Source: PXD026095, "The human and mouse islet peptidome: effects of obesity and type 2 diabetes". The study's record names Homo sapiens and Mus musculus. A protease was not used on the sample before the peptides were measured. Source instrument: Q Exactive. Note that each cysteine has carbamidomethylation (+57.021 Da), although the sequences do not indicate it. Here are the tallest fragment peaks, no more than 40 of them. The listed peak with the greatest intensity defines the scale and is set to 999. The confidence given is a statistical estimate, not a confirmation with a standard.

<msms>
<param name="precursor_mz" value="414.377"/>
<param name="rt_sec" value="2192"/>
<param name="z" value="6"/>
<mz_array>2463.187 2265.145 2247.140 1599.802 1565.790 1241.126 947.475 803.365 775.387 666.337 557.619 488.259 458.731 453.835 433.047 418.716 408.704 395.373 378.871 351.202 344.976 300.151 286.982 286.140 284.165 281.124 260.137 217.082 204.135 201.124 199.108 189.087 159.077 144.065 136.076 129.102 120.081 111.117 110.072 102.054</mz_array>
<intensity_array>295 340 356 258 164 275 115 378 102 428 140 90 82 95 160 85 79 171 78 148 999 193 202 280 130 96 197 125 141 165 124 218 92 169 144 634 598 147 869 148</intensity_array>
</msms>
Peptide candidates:
1) DTHKSEIAHRFKDLGEEHFKG, 0.90
Theoretical neutral mass: 2480.2197 Da | Cleavages seen: 8 of 20 | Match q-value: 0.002 | From protein: Albumin (ALB, P02769) | Location: 25-45 | Taxon: Bos taurus
Ion assignments:
102.054 → immonium E
110.072 → immonium H
120.081 → immonium F
189.087 → a_2
204.135 → y_2
217.082 → b_2
286.140 → internal DLG
300.151 → y_5-18^2
351.202 → y_3
458.731 → y_8^2
488.259 → y_4
557.619 → y_14^3
803.365 → y_7
1565.790 → b_13
1599.802 → y_13
2247.140 → y_19-18
2265.145 → y_19